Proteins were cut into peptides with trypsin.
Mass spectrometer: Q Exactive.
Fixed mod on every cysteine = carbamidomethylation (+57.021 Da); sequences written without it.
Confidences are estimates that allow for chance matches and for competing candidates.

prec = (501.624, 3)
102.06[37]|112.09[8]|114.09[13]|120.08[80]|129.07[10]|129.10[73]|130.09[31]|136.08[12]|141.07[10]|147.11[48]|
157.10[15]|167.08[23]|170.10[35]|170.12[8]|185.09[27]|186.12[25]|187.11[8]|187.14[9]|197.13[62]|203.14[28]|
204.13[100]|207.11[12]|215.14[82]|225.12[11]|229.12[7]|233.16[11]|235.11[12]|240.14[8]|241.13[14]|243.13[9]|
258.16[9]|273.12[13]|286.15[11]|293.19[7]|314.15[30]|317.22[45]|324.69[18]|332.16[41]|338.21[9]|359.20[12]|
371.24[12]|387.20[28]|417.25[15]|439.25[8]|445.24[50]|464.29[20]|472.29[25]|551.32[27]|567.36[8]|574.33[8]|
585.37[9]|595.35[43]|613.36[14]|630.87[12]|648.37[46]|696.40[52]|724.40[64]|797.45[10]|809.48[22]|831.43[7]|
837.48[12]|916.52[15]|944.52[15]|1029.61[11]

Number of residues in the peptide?
A total of 13 residues.

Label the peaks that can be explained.
y1 +K at 147.11, y2 +G at 204.13, y3 +L at 317.22, y4 +F at 464.29, y5 +S at 551.32, y6 +P at 648.37, y6 2+ at 324.69, y10 2+ at 574.33, y11 2+ +L at 630.87, b2 +EL at 243.13, b5 +LTR at 613.36, y1-H2O at 129.10, y1-NH3 at 130.09, y2-H2O at 186.12, y2-NH3 at 187.11, b2-H2O at 225.12, b3-H2O at 338.21, b4-H2O at 439.25, b5-H2O at 595.35, b6-H2O at 724.40, b7-H2O at 837.48, a1 at 102.06, a2 at 215.14, a5 at 585.37, internal-PS-CO at 157.10, internal-PS-H2O at 167.08, internal-PS at 185.09, internal-SF-CO at 207.11, internal-SF at 235.11, internal-TR-H2O at 240.14, internal-TR at 258.16, internal-RE at 286.15, internal-PSF-H2O at 314.15, internal-PSF at 332.16, internal-LTR at 371.24, internal-TRE at 387.20, internal-LPSF at 445.24, immonium R-NH3 at 112.09, immonium F at 120.08

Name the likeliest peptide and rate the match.
ELLTRELPSFLGK
How sure: 0.99
Next best: none

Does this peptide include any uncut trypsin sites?
Missed cleavages: 1; C-terminal to R5.

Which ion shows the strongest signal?
That peak, m/z 204.13, is y2: the last 2 residues (GK), charge 1+.

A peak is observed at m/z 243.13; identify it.
You are looking at b2 at m/z 243.13, which corresponds to the first 2 residues (EL), charge 1+.

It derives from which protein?
Protein S100 (S100A4, F6UF75), residues 36 to 48.